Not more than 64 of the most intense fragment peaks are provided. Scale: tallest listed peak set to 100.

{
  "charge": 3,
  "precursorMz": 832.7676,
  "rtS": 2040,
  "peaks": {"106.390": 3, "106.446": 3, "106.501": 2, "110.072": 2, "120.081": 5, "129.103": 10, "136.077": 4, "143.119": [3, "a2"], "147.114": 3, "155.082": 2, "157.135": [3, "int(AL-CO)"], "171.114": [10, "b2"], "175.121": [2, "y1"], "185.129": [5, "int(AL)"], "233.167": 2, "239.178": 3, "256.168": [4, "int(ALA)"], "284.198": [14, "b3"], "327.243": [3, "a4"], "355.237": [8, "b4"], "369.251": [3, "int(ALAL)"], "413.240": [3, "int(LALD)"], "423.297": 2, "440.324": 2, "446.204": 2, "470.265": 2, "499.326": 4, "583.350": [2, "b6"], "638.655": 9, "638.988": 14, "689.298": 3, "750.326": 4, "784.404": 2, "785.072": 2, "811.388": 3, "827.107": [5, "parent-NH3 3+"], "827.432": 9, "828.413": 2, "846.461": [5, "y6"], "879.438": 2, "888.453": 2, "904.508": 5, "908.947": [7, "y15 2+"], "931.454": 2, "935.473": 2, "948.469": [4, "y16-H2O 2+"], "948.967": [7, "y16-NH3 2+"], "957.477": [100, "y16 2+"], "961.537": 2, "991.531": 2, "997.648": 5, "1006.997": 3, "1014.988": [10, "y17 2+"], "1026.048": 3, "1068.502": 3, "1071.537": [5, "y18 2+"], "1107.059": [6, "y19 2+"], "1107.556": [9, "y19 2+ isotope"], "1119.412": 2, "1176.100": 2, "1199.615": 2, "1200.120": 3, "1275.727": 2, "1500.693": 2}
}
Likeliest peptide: VALALDPPTVEEQTADWERLSR
Estimated confidence: highly likely, 90%
PTMs: none
Elemental formula: C109H174N30O37
Error: +6.1 ppm
Share of listed intensity explained: 60%
Bond coverage: 8 of 21
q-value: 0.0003
Organism: Acididesulfobacillus acetoxydans
Measured neutral mass: 2495.281 Da
Residues whose order the peaks leave open: V1-A2, P8-D16, W17-S21

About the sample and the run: The sample was taken from Acididesulfobacillus acetoxydans. Recorded for this sample: strain: DSM 29876; material: cells; medium: anoxic basal medium with glycerol and yeast extract; time: mid-exponential phase; treatment: sulfate as electron acceptor (20 mM sulfate). Digestion of the proteins employed trypsin. The measurements used Orbitrap Exploris 480 as the mass spectrometer and HCD for fragmentation.